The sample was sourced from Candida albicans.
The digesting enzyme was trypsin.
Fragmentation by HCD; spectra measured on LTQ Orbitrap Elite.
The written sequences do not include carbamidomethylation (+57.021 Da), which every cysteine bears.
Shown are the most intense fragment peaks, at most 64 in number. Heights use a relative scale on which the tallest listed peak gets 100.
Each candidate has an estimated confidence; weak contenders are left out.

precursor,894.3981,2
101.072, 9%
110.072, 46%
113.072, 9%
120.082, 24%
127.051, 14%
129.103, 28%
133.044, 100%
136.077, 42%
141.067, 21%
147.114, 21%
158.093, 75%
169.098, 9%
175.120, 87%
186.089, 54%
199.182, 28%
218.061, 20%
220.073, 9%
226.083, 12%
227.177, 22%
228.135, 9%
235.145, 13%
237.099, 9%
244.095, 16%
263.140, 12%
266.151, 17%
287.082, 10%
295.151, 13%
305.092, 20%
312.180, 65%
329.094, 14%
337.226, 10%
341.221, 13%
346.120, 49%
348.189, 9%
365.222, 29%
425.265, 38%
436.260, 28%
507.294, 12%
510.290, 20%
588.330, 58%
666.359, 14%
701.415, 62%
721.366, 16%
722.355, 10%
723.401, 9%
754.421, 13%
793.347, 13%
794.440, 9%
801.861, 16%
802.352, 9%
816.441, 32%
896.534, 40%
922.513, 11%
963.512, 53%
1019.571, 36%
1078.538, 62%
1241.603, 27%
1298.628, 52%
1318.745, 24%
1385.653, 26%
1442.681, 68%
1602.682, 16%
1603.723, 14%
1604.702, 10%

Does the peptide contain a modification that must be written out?
Negative.

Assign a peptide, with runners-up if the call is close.
NACGSGYDFDIYIHR
Confidence: 0.99

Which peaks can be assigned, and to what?
133.044 → immonium C(cam)
175.120 → y1
158.093 → a2
1442.681 → y12
312.180 → y2
1078.538 → y8
701.415 → y5
588.330 → y4
186.089 → b2
963.512 → y7
1298.628 → y10
346.120 → b3
110.072 → immonium H
136.077 → immonium Y
425.265 → y3
816.441 → y6
1241.603 → y9
1385.653 → y11
120.082 → immonium F
218.061 → internal CG
305.092 → internal CGS
801.861 → y13++
329.094 → b3-NH3
295.151 → y2-NH3
793.347 → y13-NH3++
287.082 → internal CGS-H2O